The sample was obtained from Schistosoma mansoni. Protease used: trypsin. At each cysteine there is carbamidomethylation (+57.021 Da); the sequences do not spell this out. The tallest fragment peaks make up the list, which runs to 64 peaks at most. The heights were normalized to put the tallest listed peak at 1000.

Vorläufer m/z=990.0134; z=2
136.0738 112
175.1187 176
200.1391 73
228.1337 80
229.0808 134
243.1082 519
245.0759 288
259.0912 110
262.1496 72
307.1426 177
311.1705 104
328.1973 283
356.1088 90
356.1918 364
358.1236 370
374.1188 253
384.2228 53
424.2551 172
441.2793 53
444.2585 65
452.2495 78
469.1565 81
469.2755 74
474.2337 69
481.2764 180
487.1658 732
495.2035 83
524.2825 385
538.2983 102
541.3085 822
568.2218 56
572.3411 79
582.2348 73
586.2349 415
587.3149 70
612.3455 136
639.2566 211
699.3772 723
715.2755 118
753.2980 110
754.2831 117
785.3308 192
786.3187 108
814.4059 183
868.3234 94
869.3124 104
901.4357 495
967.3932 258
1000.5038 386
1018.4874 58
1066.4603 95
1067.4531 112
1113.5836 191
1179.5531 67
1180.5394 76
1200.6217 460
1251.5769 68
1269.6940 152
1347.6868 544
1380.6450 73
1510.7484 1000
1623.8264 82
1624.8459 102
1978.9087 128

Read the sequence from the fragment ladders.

The 2+ precursor at m/z 990.0134 corresponds to a neutral mass of 1978.012 Da.

y-ion series, C-terminus onward, starting at 19.018 (water plus a proton):
y1 175.1187: +156.1009 = R
y? 444.2585: +269.1398 = an unresolved gap
y? 541.3085: +97.0500 = P
y? 612.3455: +71.0370 = A
y? 699.3772: +87.0317 = S
y? 814.4059: +115.0287 = D
y? 901.4357: +87.0298 = S
y? 1000.5038: +99.0681 = V
y? 1113.5836: +113.0798 = L/I
y? 1200.6217: +87.0381 = S
y? 1347.6868: +147.0651 = F
y? 1510.7484: +163.0616 = Y
y? 1623.8264: +113.0780 = L/I
Going from the last y ion to the whole peptide (MH+): 355.19 = an unresolved gap

In the b series, reading runs from the N-terminus and begins at a proton (1.007):
b? 243.1082: +242.1009 = a gap, perhaps N + Q
b? 356.1918: +113.0836 = L/I
b? 469.2755: +113.0837 = L/I

These singly charged ions give only part of the sequence: <gap 242.1009>LLYFSLVSDSAP<gap 269.1398>R. L stands for leucine or isoleucine, which have the same mass.

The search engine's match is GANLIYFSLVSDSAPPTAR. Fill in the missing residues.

GAN weighs 242.102, for the gap of 242.1009.
PTA weighs 269.138, for the gap of 269.1398.
Its calculated mass is 1978.016 Da, and the precursor gives 1978.012.

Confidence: 0.99
Marked peaks: 175.1187 y1, 444.2585 y4, 541.3085 y5, 612.3455 y6, 699.3772 y7, 814.4059 y8, 901.4357 y9, 1000.5038 y10, 1113.5836 y11, 1200.6217 y12, 1347.6868 y13, 1510.7484 y14, 1623.8264 y15, 243.1082 b3, 356.1918 b4, 469.2755 b5, 524.2825 y5-NH3, 452.2495 b5-NH3, 328.1973 a4, 441.2793 a5, 200.1391 internal NL-CO, 228.1337 internal NL, 136.0738 imm Y